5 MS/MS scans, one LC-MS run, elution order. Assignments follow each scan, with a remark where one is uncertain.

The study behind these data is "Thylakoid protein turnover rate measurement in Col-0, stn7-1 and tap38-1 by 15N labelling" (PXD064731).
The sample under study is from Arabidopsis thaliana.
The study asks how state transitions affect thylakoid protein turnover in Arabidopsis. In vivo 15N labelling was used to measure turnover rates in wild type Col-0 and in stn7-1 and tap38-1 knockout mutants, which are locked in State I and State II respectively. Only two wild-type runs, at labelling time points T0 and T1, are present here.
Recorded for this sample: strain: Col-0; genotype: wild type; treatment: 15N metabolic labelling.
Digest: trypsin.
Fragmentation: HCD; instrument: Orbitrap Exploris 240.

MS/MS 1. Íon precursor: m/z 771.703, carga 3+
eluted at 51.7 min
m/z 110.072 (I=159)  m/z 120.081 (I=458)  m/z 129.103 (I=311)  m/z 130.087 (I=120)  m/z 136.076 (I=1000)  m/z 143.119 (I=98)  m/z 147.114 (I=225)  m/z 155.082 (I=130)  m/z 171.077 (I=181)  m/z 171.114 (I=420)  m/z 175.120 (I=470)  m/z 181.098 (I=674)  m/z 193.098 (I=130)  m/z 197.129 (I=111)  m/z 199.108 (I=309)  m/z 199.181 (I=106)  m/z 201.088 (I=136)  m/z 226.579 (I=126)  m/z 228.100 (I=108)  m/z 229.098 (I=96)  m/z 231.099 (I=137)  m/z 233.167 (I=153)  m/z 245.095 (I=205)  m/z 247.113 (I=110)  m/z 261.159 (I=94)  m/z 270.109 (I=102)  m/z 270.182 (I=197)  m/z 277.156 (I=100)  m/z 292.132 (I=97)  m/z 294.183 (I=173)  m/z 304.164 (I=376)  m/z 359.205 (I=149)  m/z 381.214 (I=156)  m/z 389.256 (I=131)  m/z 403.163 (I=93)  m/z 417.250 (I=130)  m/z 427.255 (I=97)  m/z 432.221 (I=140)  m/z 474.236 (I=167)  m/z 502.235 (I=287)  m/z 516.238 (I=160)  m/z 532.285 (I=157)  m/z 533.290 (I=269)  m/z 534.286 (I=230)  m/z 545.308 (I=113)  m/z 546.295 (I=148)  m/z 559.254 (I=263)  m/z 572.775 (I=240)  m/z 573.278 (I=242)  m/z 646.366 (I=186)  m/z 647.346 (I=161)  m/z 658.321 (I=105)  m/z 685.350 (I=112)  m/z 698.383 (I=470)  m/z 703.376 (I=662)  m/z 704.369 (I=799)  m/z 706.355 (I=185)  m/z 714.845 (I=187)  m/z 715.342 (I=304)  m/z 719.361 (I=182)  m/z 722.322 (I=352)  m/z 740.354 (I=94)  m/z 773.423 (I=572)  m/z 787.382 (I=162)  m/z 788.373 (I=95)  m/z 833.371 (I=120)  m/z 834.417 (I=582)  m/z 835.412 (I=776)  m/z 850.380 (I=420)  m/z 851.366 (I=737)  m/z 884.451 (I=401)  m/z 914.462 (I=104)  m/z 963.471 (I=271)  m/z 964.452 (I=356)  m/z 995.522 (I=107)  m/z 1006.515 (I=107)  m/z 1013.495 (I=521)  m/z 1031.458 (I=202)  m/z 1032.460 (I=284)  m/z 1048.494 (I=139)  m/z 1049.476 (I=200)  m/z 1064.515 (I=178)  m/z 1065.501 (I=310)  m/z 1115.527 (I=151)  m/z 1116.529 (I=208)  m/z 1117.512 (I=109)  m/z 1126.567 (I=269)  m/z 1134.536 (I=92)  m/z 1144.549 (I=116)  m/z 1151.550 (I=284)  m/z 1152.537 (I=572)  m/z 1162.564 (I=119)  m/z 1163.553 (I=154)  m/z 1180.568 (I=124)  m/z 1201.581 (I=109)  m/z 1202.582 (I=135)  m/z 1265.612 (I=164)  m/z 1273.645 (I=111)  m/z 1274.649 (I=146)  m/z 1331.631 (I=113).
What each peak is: 136.076 imm Y | 175.120 y_1 | 181.098 b_2-CH4SO | 245.095 b_2 | 304.164 y_2 | 403.163 b_4 | 502.235 b_5 | 546.295 y_4 | 559.254 b_6 | 647.346 y_5 | 658.321 b_7-CH4SO | 704.369 y_6 | 722.322 b_7 | 787.382 y_14-H2O 2+ | 833.371 b_8-NH3 | 835.412 y_7 | 850.380 b_8 | 964.452 y_8 | 1031.458 b_10-NH3 | 1048.494 b_10 | 1065.501 y_9 | 1134.536 y_10-H2O | 1144.549 b_11-NH3 | 1152.537 y_10 | 1265.612 y_11 | 1331.631 b_13-H2O
First choice: M[+15.9949]PSAVGYQPTLSTEMGTLQ[+0.9840]ER [40%]; alternatively M[+15.9949]PSAVGYQ[+0.9840]PTLSTEMGTLQER [20%]; alternatively M[+15.9949]PSAVGYQPTLSTEMGTLQER selected as M+1 [15%]; alternatively anything else [25%]

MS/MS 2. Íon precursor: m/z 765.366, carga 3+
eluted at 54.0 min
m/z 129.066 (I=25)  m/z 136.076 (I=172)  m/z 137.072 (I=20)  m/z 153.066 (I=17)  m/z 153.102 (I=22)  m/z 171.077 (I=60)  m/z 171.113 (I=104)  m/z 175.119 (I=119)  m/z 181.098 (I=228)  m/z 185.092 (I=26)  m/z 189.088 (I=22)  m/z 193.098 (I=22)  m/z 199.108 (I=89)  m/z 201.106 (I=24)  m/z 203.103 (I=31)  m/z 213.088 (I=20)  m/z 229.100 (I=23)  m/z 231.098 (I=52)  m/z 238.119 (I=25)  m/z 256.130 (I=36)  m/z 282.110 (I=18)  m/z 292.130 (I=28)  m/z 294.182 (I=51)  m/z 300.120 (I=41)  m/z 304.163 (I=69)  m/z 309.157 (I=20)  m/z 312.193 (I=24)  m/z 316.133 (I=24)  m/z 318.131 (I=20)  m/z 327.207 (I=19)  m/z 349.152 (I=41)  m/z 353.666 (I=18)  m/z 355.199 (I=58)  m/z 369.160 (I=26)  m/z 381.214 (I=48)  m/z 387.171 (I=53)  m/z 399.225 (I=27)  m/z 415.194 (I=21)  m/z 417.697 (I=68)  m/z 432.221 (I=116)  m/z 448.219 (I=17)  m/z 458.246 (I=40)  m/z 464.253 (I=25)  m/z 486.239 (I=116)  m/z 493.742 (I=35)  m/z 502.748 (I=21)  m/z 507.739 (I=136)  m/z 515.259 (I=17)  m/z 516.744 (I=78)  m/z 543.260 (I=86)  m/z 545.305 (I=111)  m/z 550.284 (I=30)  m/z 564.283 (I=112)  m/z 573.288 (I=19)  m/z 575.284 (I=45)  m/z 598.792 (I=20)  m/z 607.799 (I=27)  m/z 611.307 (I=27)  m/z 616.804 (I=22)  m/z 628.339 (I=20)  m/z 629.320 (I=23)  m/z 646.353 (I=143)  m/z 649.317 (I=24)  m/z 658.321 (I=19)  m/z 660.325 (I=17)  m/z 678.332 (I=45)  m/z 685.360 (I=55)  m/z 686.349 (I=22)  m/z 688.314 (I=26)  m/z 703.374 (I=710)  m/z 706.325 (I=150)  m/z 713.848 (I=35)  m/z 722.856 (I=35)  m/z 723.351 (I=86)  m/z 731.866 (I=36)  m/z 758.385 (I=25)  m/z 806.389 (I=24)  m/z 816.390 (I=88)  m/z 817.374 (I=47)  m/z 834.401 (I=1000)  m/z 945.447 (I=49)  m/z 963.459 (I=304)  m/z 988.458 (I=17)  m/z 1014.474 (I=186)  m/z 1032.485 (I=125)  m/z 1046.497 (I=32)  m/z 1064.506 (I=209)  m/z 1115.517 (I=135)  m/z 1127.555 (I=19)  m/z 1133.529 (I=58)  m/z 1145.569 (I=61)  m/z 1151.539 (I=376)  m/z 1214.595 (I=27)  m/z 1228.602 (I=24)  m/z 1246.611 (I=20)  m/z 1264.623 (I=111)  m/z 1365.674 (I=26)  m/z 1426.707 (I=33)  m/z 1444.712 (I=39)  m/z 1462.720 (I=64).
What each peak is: nothing assigned
First choice: no confident match

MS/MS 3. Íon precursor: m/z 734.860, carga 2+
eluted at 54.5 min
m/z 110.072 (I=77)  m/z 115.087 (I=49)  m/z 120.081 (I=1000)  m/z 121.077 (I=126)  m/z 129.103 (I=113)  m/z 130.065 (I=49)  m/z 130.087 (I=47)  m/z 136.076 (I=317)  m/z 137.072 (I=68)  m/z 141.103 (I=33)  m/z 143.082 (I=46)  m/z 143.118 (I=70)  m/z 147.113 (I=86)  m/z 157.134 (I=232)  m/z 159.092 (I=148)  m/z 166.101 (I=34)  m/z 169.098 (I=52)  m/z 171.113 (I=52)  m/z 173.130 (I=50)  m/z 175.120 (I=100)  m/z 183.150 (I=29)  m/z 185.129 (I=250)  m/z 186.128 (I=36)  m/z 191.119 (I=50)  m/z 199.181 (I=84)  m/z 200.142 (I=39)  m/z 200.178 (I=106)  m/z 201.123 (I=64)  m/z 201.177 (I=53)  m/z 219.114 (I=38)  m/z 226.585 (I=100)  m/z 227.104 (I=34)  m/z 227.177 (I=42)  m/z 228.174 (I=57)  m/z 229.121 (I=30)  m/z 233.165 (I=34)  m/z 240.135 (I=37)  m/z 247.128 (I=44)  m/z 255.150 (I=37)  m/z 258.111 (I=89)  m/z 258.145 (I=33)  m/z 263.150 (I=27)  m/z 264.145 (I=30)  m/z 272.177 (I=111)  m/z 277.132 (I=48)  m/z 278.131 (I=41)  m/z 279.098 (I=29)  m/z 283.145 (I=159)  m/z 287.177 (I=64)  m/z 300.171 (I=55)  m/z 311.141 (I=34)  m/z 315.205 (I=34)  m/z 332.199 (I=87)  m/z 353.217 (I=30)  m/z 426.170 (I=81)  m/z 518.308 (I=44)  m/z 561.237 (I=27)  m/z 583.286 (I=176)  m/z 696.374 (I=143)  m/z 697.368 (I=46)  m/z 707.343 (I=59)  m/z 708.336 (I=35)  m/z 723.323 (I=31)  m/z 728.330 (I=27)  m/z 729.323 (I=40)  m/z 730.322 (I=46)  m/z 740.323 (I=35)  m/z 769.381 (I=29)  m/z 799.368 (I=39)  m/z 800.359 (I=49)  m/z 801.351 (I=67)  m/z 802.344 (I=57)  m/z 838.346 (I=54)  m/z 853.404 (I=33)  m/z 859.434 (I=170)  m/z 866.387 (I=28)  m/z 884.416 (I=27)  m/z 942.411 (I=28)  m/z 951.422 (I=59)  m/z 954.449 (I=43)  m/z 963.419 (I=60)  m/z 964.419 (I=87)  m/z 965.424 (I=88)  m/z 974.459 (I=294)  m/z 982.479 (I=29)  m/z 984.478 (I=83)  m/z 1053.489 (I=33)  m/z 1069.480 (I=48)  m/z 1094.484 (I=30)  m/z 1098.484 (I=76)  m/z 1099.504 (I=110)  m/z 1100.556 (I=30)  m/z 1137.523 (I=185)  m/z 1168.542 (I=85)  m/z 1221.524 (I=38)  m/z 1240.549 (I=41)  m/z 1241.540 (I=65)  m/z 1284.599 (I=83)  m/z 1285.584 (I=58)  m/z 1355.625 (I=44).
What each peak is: 120.081 imm F | 129.103 y_1-H2O | 130.087 y_1-NH3 | 136.076 imm Y | 141.103 internal PA-CO | 143.118 internal IG-CO | 147.113 y_1 | 157.134 a_2 | 169.098 internal PA | 171.113 internal IG | 185.129 b_2 | 191.119 internal AF-CO | 200.142 y_2-H2O | 201.123 y_2-NH3 | 219.114 internal AF | 279.098 internal YD | 283.145 internal FY-CO | 311.141 internal FY | 315.205 y_3 | 332.199 b_3 | 426.170 internal FYD | 583.286 y_6 | 696.374 y_7 | 859.434 y_8 | 974.459 y_9 | 1137.523 y_10 | 1284.599 y_11 | 1355.625 y_12
First choice: LAFYDYIGN[-17.0265]NPAK [35%]; alternatively LAFYDYIGNN[-17.0265]PAK [35%]; alternatively anything else [30%]
The peaks do not settle the modification site.

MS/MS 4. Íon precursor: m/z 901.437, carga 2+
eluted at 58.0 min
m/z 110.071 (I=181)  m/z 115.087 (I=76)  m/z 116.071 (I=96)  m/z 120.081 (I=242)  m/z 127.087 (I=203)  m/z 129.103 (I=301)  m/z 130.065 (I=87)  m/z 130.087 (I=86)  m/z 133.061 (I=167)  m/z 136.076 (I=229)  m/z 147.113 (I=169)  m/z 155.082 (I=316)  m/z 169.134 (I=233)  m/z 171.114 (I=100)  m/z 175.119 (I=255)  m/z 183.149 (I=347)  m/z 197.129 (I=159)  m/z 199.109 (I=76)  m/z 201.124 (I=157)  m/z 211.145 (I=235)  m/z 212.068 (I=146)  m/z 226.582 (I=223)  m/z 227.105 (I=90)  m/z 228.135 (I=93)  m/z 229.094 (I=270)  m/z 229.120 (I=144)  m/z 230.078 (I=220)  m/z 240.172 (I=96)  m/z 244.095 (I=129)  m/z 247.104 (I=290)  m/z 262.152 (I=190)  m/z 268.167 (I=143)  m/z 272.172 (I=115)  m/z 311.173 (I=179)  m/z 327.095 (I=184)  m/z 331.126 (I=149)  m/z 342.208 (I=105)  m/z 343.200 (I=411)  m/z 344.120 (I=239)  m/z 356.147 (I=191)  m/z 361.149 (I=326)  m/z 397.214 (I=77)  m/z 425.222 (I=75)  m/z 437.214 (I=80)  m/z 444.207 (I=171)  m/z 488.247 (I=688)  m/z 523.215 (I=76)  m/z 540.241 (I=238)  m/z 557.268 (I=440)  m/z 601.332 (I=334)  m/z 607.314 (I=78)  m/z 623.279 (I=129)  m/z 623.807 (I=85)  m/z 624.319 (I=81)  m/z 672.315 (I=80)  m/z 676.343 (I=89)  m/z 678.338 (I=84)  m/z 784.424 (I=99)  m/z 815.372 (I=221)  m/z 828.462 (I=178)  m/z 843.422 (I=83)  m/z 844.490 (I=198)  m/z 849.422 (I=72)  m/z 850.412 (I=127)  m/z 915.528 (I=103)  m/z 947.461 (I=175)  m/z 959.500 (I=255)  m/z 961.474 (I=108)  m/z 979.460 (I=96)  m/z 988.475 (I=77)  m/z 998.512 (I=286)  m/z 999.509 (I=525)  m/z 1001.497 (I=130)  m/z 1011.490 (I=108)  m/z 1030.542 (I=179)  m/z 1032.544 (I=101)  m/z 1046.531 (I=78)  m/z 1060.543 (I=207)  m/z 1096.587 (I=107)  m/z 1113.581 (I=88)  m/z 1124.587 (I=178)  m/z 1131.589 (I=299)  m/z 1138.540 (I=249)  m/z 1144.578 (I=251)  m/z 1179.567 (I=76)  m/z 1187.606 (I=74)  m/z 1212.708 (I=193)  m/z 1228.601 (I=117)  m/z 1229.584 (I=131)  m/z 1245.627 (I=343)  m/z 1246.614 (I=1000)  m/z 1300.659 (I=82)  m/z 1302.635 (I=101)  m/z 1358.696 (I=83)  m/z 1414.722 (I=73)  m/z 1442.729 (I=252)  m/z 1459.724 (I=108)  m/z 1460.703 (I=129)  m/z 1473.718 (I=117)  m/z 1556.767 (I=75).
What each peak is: 120.081 imm F | 133.061 y_1 | 171.114 b_2 | 228.135 y_2-H2O | 229.120 y_2-NH3 | 343.200 y_3 | 425.222 b_4-NH3 | 540.241 b_5-NH3 | 557.268 b_5 | 815.372 b_7 | 1011.490 b_9 | 1096.587 a_10 | 1124.587 b_10 | 1228.601 y_11-NH3 | 1245.627 y_11
First choice: GIDRDFE[-18.0106]PVLSM[+15.9949]TPLN [65%]; alternatively GIDRD[-18.0106]FEPVLSM[+15.9949]TPLN [10%]; alternatively GID[-18.0106]RDFEPVLSM[+15.9949]TPLN [10%]
The peaks do not settle the modification site.
Organism: Arabidopsis thaliana

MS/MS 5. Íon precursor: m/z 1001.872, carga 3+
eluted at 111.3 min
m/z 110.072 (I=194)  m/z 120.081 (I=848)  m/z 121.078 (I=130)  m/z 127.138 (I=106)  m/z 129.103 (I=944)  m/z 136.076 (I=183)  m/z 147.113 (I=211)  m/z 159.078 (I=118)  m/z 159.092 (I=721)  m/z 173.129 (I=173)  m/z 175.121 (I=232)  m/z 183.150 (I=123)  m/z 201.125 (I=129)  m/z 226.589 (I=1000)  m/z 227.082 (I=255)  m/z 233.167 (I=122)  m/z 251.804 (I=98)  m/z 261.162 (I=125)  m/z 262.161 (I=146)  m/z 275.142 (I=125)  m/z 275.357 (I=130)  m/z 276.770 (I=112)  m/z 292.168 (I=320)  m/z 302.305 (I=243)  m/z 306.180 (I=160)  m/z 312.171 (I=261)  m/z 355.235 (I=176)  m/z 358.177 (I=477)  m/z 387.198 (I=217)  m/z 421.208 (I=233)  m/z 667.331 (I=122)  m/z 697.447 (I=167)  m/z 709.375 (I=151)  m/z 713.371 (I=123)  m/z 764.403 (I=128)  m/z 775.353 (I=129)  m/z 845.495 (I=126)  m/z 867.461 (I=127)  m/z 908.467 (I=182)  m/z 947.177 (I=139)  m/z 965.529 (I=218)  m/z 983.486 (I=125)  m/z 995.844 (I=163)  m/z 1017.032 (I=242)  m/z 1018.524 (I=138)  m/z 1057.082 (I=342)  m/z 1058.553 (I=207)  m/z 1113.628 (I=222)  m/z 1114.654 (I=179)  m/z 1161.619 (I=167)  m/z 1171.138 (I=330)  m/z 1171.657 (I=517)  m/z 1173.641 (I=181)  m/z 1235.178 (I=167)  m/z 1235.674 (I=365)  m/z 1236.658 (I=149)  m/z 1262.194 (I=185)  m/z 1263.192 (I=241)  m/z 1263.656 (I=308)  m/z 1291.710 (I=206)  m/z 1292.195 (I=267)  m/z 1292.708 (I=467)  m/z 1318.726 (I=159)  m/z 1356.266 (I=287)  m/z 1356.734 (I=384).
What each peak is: 136.076 imm Y | 175.121 y_1 | 275.142 b_2-NH3 | 292.168 b_2 | 355.235 internal AILG | 421.208 b_3 | 697.447 y_6-H2O | 709.375 y_12 2+ | 908.467 y_16 2+ | 1057.082 y_19 2+ | 1058.553 b_9-NH3 | 1113.628 y_20 2+ | 1171.138 y_21 2+ | 1235.674 y_22 2+ | 1292.195 y_23 2+ | 1356.734 y_24 2+
First choice: YKELQ[+0.9840]DIIAILGLDELSEEDRLTVAR [80%]; alternatively YKELQDIIAILGLDELSEEDRLTVAR selected as M+1 [5%]; alternatively anything else [15%]
A deamidated peptide is hard to tell from a heavier isotope of the unmodified one.
Organism: Arabidopsis thaliana